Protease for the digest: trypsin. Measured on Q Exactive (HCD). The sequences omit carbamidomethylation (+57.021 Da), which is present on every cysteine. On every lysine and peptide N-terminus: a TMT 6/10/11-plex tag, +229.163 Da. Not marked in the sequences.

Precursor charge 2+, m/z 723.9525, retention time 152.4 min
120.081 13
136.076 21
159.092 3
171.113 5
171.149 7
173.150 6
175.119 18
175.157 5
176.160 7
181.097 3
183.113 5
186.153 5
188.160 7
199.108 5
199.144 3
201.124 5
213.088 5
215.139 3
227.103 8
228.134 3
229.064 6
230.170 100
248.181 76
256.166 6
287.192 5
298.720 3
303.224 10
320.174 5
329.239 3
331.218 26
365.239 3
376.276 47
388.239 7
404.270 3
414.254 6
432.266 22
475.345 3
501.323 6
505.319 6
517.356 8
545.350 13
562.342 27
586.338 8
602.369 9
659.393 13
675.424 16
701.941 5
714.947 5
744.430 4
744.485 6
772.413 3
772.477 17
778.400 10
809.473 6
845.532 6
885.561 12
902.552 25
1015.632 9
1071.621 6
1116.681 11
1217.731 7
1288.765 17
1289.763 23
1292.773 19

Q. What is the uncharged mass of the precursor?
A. Computed: 1445.890 Da. Method: (m/z − 1.00728) × 2.

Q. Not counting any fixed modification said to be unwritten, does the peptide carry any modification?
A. No, nothing to report.

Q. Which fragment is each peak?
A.
228.134,internal IGG
230.170,cleaved tag
303.224,a1
331.218,b1
376.276,y1
404.270,a2
414.254,b2-H2O
432.266,b2
505.319,y2
517.356,a3
545.350,b3
562.342,y3
602.369,b4
659.393,b5
675.424,y4
714.947,precursor-H2O++
744.485,a6
772.477,b6
845.532,y6
885.561,b7
902.552,y7
1015.632,y8
1071.621,b9
1116.681,y9

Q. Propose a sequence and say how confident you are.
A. TTIGGLLGEK
Reliability: very high, 99%
Alternative assignments: none

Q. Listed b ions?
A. b1, b2, b3, b4, b5, b6, b7 and b9.